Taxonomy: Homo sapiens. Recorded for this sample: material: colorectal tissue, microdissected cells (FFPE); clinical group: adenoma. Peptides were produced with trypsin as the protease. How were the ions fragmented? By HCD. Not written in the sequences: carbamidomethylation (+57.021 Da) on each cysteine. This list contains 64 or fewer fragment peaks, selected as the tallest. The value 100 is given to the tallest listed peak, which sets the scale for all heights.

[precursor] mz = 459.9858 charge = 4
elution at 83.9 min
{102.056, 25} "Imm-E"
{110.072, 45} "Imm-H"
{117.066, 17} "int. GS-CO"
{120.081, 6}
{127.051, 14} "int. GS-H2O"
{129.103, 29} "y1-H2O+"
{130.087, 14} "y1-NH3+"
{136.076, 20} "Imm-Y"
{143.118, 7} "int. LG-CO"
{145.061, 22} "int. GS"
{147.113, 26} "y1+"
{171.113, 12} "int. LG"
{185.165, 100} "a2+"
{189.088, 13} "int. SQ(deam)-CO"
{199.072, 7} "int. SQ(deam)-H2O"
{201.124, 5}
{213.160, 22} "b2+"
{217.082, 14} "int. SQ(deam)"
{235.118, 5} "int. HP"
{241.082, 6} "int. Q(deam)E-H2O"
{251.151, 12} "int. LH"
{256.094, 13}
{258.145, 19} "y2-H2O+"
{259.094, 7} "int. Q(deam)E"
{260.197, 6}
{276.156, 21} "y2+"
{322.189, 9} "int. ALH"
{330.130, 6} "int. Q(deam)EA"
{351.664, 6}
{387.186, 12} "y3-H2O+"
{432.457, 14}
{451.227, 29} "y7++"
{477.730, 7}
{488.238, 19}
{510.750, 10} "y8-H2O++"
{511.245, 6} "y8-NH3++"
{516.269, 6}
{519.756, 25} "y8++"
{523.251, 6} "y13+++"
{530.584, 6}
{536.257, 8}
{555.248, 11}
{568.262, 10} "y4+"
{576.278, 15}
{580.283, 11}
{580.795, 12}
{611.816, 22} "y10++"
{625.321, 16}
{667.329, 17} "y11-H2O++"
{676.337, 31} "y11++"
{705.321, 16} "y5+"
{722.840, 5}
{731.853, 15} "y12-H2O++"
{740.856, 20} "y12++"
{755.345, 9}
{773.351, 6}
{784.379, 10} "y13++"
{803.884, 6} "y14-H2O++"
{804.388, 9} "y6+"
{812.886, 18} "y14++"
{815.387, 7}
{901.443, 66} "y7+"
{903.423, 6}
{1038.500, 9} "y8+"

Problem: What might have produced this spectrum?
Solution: VLGSQ(deam)EALHPVHYEEK, 99%

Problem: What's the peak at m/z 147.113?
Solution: For m/z 147.113, the assignment is y1+: the last residue (K), charge 1+.